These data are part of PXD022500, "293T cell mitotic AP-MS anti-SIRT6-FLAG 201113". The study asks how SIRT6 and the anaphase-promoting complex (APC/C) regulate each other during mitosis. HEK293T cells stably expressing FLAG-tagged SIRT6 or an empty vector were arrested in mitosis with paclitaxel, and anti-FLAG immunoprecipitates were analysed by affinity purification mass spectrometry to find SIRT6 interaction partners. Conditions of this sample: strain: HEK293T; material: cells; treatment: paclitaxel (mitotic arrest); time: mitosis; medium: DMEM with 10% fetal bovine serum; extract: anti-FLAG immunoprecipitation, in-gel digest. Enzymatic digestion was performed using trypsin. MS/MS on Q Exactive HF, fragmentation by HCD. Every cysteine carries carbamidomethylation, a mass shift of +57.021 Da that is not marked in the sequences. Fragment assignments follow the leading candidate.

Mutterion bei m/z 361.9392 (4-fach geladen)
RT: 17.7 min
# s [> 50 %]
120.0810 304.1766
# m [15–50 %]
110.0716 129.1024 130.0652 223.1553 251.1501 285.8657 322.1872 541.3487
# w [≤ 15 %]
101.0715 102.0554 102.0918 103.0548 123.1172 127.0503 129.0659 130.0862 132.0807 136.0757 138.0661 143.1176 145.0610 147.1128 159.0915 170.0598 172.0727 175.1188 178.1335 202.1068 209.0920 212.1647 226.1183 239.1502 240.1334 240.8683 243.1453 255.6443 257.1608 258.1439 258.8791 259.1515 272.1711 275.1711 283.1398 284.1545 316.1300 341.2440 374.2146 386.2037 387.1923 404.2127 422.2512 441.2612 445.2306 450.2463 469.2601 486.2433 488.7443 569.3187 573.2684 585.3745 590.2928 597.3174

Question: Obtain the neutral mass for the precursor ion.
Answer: It comes to 1443.728 Da, via (m/z − 1.00728) × 4.

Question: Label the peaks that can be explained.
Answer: 120.08 imm F | 304.18 b3-H2O | 129.10 y1-H2O | 110.07 imm H | 322.19 b3 | 223.16 a2 | 251.15 b2 | 130.09 y1-NH3 | 147.11 y1 | 258.14 y2-NH3 | 590.29 y4 | 386.20 y3-H2O | 257.16 y2-H2O | 387.19 y3-NH3 | 159.09 imm W | 469.26 b4 | 445.23 y7²⁺ | 240.13 y5³⁺ | 275.17 y2 | 101.07 imm Q | 573.27 y4-NH3 | 488.74 y8²⁺ | 441.26 a4 | 102.06 imm E | 145.06 int. SG | 127.05 int. SG-H2O | 404.21 y3 | 243.15 int. NK | 316.13 int. WE | 486.24 int. GNKW | 172.07 int. GN

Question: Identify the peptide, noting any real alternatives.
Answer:
1. HIAFSGNKWEQK | 0.99

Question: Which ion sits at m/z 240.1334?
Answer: What appears at m/z 240.1334 is y5³⁺, namely the last 5 residues (KWEQK), charge 3+.

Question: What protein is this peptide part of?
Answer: Large ribosomal subunit protein uL13m (MRPL13, Q9BYD1), residues 64 to 75.

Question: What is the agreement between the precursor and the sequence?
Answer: The calculated m/z equals 361.9388; accordingly, the error equals +1.2 ppm.

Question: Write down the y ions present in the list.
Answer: y1, y2, y3, y4, y5, y7 and y8.